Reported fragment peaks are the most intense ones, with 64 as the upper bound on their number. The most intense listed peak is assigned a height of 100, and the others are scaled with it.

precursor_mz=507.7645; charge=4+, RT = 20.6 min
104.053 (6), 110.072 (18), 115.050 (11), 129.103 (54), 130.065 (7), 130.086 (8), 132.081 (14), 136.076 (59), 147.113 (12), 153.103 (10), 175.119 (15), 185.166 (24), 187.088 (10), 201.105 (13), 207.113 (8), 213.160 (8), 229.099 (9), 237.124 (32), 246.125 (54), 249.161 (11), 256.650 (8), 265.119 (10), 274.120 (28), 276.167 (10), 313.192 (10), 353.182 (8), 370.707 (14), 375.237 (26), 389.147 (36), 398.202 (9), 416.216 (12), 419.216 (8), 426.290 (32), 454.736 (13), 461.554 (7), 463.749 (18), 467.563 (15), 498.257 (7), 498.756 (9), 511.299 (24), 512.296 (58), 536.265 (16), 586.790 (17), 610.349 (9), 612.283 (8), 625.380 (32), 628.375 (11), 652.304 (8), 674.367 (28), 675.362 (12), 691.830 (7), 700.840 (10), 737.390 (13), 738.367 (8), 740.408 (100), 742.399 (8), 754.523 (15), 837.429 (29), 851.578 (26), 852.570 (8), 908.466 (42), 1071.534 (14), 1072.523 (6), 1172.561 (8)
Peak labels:
y1 147.113
y4 511.299
y5 674.367
y6 837.429
y6^2 419.216
y7 908.466
y7^2 454.736
y8 1071.534
y8^2 536.265
y9 1172.561
y9^2 586.790
y10^2 652.304
y11^2 700.840
y11^3 467.563
b2 213.160
b6 628.375
y1-H2O 129.103
y1-NH3 130.086
y11-H2O^2 691.830
b6-H2O 610.349
a2 185.166
int. KEGT 416.216
imm M 104.053
imm H 110.072
imm Y 136.076
Best hit: VLKEGTPMTYAYYHQVK
ID confidence: confident
Modifications: none
Chemical formula: C94H142N22O26S
Theoretical neutral mass: 2027.0186 Da
Precursor mass error: +5.1 ppm
Explained intensity: 39%
Bonds covered: 10 of 16
Source protein: High molecular weight rubredoxin (GFC01_00965, A0A6N7ING5)
Observed mass: 2027.029 Da

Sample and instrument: The biological source of the sample is Desulfofundulus sp. TPOSR. Conditions of this sample: strain: TPOSR (DSM 110707); genome: GCF_011393055.1; material: cells; treatment: lactate (20 mM) as electron donor; time: mid-exponential phase. Protease used: trypsin. Fragmentation was carried out by HCD, with Orbitrap Exploris 480 as the instrument.